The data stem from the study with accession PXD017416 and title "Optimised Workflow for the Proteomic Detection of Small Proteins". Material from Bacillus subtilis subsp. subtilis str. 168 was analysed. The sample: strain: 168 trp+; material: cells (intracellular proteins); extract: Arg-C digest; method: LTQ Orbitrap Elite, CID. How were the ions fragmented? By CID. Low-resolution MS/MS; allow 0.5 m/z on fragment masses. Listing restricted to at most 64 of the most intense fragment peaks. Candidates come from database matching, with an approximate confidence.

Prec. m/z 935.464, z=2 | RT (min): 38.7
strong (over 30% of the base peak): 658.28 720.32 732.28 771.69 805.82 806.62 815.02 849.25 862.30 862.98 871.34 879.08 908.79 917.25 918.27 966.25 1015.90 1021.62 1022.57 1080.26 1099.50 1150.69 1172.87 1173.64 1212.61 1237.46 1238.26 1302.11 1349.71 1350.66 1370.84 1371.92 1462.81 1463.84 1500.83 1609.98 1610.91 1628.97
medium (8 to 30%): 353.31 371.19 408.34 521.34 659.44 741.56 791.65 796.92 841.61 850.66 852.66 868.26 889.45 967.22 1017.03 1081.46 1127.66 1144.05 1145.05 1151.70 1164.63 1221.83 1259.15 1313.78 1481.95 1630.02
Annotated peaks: 408.34 = y3; 521.34 = y4; 658.28 = y5; 771.69 = y6; 1021.62 = y8; 1150.69 = y9; 1313.78 = y10; 1370.84 = y11; 1628.97 = y13; 815.02 = y13^2; 879.08 = y14^2; 371.19 = b3; 720.32 = b6; 1099.50 = b9; 1212.61 = b10; 1349.71 = b11; 1462.81 = b12; 1609.98 = b13; 741.56 = y12-18^2; 353.31 = b3-18; 659.44 = y5 iso1; 1151.70 = y9 iso1; 1350.66 = b11 iso1; 1371.92 = y11 iso1; 1463.84 = b12 iso1; 1630.02 = y13 iso1
Peptide call: LKEEGYESYLHLFNK
Certainty: 99%
Modified residues: none; Bond coverage: 12 of 14; Protein: Peptide methionine sulfoxide reductase MsrB (msrB, P54155)